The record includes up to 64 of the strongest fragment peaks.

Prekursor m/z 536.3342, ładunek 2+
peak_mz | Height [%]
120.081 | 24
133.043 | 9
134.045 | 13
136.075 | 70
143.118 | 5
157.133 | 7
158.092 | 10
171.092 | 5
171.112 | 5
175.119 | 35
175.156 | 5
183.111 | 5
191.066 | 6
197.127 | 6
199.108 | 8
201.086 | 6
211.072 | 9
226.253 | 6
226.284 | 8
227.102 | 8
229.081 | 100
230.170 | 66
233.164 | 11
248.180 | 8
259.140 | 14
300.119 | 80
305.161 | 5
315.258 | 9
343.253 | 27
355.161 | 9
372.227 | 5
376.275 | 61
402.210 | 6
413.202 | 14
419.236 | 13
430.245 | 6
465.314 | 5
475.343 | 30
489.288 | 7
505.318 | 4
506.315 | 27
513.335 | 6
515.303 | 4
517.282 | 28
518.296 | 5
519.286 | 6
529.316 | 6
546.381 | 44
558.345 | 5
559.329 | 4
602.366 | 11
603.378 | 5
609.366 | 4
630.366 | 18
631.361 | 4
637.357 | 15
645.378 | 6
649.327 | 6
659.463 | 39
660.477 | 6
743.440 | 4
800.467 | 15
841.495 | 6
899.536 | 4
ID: (+42.01)-EQLLGIK(+229.16)
Match confidence: strong
Modified residues: acetylation on the N-terminus and a TMT 6/10/11-plex tag on K7
Molecular formula: C46[13C]4H87N10[15N]O14
Monoisotopic mass: 1070.6539 Da
Precursor error: -0.0 ppm
Backbone bonds with an ion: 4 of 6
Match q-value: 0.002
Protein: Zinc transporter ZIP2 (SLC39A2, Q9NP94)
Organism: Homo sapiens
Observed mass: 1070.654 Da
Annotation:
230.170 → intact tag
300.119 → b2
376.275 → y1
413.202 → b3
546.381 → y3
659.463 → y4

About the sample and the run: Biological source: Homo sapiens. The sample: strain: SaOS-2; material: osteosarcoma cells; tmt mix: MST4 overexpression and empty vector control, three replicates each. Proteins were cut into peptides with trypsin. Precursors were fragmented using HCD; instrument: Orbitrap Fusion.